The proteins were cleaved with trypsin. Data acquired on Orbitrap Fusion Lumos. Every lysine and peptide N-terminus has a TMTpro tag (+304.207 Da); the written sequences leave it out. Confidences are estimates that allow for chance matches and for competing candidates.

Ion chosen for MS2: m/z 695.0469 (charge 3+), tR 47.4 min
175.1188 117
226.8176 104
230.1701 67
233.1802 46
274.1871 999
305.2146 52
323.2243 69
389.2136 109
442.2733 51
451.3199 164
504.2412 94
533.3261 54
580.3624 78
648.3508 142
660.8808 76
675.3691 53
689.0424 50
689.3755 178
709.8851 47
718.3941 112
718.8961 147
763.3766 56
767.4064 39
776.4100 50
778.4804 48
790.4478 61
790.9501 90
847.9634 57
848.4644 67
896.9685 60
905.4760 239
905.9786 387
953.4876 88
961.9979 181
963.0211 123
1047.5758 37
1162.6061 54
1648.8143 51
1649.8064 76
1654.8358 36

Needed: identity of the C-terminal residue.
R (arginine).

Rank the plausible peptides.
LDDDRIKDDDVR
Est. probability: 0.99
Next best: n/a

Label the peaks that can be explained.
274.1871 y2, 905.9786 b10(2+) M+1, 905.4760 b10(2+), 689.3755 parent-17(3+), 718.8961 y9(2+) M+1, 648.3508 b3, 175.1188 y1, 718.3941 y9(2+), 389.2136 y3, 504.2412 y4, 790.9501 b8(2+) M+1, 1649.8064 y11-17 M+1, 660.8808 y8(2+), 848.4644 b9(2+) M+1, 790.4478 b8(2+), 896.9685 b10-17(2+), 847.9634 b9(2+), 763.3766 b4, 533.3261 b2, 305.2146 intact tag, 1648.8143 y11-17, 689.0424 parent-18(3+), 709.8851 y9-17(2+)

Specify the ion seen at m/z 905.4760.
It is b10(2+) at m/z 905.4760: the first 10 residues (LDDDRIKDDD), charge 2+.

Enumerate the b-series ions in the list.
b2, b3, b4, b8, b9 and b10.

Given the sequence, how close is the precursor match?
The mass error is -0.7 ppm, as the calculated m/z is 695.0474.